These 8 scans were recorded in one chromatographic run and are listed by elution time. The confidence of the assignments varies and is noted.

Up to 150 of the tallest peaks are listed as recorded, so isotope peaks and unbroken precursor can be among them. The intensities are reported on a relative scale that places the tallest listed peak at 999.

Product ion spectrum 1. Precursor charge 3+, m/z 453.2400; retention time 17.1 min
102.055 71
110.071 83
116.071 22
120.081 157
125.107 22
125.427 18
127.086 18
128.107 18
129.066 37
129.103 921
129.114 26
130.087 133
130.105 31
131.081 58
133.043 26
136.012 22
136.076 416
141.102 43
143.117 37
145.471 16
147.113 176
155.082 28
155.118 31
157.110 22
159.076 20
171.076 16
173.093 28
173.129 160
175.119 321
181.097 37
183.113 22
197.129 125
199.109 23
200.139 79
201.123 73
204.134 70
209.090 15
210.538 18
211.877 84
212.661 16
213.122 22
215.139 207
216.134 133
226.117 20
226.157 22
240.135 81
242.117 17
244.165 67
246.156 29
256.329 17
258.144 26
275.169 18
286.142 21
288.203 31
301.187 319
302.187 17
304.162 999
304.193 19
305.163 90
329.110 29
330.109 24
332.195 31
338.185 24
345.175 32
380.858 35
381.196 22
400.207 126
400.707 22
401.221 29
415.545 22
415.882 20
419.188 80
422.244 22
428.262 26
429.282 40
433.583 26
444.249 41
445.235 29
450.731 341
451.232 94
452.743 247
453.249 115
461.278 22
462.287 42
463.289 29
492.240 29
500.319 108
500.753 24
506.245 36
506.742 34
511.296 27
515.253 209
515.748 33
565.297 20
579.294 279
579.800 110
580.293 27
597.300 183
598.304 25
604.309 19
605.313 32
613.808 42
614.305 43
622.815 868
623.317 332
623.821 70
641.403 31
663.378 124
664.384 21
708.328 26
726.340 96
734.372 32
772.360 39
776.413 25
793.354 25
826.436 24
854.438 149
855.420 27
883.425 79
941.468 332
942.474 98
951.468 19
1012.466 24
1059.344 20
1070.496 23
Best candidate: LSKEPLRDDER (0.95)
Peak identities:
m/z 102.055: immonium E
m/z 129.114: immonium R
m/z 157.110: y1-18
m/z 173.129: a2
m/z 175.119: y1
m/z 183.113: b2-18
m/z 201.123: b2
m/z 304.162: y2
m/z 305.163: y2+i
m/z 345.175: internal-SKE
m/z 415.545: y10^3
m/z 415.882: y10^3+i
m/z 419.188: y3
m/z 450.731: y7^2
m/z 451.232: y7^2+i
m/z 506.245: y8-18^2
m/z 506.742: y8-18^2+i
m/z 515.253: y8^2
m/z 579.294: y9^2
m/z 579.800: y9^2+i
m/z 597.300: internal-PLRDD
m/z 598.304: internal-PLRDD+i
m/z 613.808: y10-18^2
m/z 614.305: y10-17^2
m/z 622.815: y10^2
m/z 623.317: y10^2+i
m/z 623.821: y10^2+2i
m/z 726.340: internal-PLRDDE
m/z 883.425: y7-17
m/z 1012.466: y8-17

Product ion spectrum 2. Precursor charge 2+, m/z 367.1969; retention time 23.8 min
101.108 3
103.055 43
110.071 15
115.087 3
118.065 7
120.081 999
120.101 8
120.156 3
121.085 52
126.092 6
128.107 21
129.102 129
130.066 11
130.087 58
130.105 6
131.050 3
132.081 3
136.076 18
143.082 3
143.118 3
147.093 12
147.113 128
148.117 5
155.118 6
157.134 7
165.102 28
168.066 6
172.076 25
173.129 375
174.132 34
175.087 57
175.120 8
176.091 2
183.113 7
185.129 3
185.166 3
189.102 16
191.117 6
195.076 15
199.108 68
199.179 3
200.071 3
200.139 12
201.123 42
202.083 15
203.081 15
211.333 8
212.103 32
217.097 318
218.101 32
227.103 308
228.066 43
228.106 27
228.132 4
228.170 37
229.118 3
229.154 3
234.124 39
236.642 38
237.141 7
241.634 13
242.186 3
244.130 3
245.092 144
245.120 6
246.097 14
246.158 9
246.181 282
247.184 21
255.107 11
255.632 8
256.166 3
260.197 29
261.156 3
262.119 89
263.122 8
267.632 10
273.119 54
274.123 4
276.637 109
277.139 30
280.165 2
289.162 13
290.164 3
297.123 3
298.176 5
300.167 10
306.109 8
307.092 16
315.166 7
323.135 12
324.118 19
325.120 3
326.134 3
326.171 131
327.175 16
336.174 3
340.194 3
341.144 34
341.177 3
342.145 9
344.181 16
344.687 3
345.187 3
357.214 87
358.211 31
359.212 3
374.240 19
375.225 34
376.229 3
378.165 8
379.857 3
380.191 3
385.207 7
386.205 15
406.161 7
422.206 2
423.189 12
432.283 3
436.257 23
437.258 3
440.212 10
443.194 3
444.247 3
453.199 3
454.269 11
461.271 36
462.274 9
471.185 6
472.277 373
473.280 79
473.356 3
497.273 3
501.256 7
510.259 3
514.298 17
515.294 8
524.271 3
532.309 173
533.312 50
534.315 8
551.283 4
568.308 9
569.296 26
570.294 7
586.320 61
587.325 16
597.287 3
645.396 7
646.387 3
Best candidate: unknown
Some peaks fit a peptide that may have been co-isolated: SLASNLK (2+, m/z 366.72): y1 147.113, b2 201.123, y2 260.197, y3 374.240, y4 461.271, y5 532.309, b6 586.320, y6 645.396

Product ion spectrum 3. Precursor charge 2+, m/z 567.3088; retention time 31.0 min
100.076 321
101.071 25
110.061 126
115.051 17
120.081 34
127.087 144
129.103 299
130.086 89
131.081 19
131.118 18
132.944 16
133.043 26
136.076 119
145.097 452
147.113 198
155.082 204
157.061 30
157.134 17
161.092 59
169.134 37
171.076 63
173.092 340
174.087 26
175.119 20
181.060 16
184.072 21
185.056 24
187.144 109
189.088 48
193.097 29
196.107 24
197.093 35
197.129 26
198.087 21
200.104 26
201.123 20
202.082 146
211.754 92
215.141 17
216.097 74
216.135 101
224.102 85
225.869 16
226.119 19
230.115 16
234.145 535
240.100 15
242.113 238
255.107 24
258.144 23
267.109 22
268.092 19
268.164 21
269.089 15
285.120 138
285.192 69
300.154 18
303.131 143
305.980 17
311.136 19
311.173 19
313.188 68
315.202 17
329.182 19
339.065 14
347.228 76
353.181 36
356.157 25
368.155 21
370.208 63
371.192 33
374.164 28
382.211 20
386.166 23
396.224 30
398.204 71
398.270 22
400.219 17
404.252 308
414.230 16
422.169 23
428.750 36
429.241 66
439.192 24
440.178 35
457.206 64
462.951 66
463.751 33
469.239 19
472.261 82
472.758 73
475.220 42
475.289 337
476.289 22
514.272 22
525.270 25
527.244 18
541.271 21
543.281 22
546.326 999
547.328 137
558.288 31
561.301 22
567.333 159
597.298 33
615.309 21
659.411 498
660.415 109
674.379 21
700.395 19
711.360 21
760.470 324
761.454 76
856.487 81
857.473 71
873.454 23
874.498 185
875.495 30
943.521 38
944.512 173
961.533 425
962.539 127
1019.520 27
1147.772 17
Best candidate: none found

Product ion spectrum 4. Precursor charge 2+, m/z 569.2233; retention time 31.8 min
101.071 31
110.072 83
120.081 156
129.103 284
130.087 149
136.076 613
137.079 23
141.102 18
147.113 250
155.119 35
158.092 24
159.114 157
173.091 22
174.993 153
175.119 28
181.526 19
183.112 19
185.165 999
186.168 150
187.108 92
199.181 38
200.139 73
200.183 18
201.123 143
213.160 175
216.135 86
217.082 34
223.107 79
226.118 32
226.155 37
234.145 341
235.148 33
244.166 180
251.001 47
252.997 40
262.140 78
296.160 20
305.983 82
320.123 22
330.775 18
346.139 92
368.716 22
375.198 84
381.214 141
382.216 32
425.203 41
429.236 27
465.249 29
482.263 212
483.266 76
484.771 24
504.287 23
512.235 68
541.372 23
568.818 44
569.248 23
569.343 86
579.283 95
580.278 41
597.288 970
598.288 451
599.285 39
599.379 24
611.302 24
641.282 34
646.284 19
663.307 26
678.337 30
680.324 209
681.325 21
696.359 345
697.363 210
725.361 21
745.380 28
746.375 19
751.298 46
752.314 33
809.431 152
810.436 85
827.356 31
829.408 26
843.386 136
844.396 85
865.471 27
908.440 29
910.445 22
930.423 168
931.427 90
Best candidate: none found

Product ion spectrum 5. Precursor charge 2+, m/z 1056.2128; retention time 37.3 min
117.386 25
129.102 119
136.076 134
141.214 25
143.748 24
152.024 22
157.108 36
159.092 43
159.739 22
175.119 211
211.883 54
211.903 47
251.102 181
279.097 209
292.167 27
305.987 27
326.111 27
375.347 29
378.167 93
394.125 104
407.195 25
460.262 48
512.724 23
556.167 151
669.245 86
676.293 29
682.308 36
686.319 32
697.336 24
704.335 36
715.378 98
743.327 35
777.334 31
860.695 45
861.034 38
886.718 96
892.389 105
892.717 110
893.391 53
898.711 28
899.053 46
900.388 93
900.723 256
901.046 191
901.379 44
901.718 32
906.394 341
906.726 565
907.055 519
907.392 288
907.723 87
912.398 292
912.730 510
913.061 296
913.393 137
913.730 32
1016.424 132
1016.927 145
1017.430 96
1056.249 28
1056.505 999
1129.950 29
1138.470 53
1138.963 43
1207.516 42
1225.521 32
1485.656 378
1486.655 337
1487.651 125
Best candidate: not identified

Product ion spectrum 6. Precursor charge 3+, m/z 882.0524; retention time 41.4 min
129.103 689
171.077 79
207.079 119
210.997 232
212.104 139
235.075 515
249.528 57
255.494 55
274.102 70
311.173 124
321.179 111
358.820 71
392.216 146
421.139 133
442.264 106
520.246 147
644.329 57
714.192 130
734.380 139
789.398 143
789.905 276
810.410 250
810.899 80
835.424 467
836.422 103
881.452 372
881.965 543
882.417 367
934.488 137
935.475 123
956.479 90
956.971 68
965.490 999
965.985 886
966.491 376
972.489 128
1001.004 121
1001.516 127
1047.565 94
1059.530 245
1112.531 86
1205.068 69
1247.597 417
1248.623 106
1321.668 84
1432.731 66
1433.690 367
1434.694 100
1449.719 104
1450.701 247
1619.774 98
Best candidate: no reliable match

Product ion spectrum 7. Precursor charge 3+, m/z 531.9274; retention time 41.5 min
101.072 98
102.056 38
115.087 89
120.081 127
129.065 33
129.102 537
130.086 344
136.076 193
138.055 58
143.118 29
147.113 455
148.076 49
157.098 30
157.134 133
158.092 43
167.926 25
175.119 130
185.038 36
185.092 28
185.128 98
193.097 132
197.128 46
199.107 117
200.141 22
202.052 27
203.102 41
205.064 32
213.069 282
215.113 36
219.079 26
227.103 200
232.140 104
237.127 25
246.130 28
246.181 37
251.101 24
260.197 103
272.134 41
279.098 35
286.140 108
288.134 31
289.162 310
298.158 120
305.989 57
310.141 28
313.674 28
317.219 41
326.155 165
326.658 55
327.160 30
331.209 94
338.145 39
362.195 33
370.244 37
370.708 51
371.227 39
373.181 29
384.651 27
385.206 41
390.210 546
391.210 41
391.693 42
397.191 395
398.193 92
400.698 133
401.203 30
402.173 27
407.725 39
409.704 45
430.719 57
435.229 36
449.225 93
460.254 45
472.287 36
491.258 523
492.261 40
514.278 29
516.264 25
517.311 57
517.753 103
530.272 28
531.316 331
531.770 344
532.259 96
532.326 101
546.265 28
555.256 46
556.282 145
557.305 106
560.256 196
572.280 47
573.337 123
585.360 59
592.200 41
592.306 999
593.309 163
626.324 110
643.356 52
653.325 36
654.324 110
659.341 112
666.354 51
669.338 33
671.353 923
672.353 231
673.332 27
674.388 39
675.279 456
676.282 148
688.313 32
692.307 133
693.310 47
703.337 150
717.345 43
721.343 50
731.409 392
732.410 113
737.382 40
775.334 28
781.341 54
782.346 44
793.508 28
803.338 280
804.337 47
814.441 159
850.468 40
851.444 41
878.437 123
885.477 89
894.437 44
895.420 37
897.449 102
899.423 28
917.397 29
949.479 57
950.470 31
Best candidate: no confident match
Some peaks fit a peptide that may have been co-isolated: IAM[Oxidation]GTLEVGR (2+, m/z 531.78): y1 175.119, b2 185.128, y2 232.140, y3 331.209, y4 460.254, y5 573.337, y6 674.388, y7 731.409, y8 878.437, y9 949.479

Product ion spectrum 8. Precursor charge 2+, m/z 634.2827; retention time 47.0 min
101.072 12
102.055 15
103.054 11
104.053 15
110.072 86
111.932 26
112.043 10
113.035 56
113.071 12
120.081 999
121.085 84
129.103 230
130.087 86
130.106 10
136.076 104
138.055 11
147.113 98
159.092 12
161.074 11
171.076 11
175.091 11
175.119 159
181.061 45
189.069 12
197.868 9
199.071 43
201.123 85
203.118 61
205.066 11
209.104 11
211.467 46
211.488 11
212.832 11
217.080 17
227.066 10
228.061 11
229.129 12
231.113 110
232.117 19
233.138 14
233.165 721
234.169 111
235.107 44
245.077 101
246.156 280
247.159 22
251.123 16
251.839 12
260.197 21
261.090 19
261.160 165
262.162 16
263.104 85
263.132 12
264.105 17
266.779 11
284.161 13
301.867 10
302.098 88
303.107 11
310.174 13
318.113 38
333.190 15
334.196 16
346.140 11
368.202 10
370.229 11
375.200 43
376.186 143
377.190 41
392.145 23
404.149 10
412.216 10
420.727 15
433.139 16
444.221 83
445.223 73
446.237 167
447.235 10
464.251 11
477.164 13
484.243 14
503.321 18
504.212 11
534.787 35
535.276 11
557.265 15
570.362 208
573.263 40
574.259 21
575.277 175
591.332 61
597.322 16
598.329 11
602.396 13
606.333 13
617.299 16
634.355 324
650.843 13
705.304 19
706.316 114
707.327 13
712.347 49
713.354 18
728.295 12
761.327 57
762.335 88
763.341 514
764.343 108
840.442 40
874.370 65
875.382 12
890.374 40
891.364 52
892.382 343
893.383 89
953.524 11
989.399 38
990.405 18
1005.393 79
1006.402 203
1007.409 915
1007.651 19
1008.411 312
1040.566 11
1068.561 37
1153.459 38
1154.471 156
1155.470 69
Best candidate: no reliable match

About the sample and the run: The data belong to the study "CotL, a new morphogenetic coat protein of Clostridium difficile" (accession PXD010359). Organism: Clostridioides difficile 630. Sample conditions: strain: 630; material: spores; extract: total spore proteins, urea 8 M. Protease used: trypsin. Measured on Q Exactive HF (HCD).